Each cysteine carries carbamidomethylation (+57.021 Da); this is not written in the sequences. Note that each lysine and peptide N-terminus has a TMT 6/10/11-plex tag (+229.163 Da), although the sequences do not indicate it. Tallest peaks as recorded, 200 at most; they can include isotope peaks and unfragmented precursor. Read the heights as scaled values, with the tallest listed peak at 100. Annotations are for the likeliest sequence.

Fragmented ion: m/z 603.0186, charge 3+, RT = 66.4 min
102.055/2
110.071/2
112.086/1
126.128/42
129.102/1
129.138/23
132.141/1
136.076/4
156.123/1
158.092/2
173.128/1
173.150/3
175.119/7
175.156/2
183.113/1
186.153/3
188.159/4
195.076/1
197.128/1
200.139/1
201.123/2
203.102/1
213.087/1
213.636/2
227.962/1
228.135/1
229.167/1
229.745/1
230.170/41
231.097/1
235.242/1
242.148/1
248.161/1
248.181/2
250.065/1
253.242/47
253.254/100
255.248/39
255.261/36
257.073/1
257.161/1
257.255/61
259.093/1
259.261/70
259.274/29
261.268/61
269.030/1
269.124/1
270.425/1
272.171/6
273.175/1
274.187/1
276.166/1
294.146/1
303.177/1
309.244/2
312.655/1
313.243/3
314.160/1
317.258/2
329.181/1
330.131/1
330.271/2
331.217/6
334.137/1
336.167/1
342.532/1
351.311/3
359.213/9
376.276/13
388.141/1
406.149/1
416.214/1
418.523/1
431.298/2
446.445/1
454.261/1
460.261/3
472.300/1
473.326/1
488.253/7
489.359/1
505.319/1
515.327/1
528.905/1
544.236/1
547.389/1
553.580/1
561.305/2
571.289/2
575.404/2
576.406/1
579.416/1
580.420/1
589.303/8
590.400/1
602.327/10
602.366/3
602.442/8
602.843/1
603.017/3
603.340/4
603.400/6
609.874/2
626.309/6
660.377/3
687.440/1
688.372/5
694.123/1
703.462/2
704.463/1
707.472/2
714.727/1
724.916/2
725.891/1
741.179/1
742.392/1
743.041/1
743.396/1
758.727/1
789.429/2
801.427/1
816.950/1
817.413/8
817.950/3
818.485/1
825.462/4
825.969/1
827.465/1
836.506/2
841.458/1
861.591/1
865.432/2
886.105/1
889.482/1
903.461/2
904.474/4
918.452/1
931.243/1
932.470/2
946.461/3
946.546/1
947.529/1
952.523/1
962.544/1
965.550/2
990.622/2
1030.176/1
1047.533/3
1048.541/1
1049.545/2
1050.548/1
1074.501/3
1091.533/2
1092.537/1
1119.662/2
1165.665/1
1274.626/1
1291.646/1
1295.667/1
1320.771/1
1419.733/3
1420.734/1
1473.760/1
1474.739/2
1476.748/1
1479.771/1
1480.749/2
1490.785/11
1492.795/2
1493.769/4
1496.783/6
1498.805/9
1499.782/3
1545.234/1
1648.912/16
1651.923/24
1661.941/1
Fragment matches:
* 102.055 = immonium E
* 126.128 = reporter ion
* 129.138 = reporter ion
* 230.170 = whole tag
* 331.217 = a1
* 359.213 = b1
* 376.276 = y1
* 431.298 = y3++
* 460.261 = a2
* 488.253 = b2
* 561.305 = a3
* 571.289 = b3-H2O
* 589.303 = b3
* 603.017 = prec+++
* 609.874 = y6++
* 660.377 = a4
* 688.372 = b4
* 724.916 = y8++
* 817.413 = b5
* 861.591 = y3
* 946.461 = b6
* 990.622 = y4
* 1074.501 = b7
* 1119.662 = y5
Best hit: EETVEEQKK (0.90)
Modified residues: only the fixed ones | Molecular formula: C70[13C]12H138N15[15N]3O26 | Precursor error: -0.2 ppm | Matched intensity: 21%

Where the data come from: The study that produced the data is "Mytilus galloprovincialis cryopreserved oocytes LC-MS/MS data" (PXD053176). The material is from Mytilus galloprovincialis. Sample details: material: oocytes; multiplexed conditions: seawater control, DMSO 1.5 M, ethylene glycol 1.5 M, each cryoprotectant with flash freezing or monitored slow freezing; fraction: 1. Digestion of the proteins employed trypsin. Which instrument? LTQ Orbitrap Elite.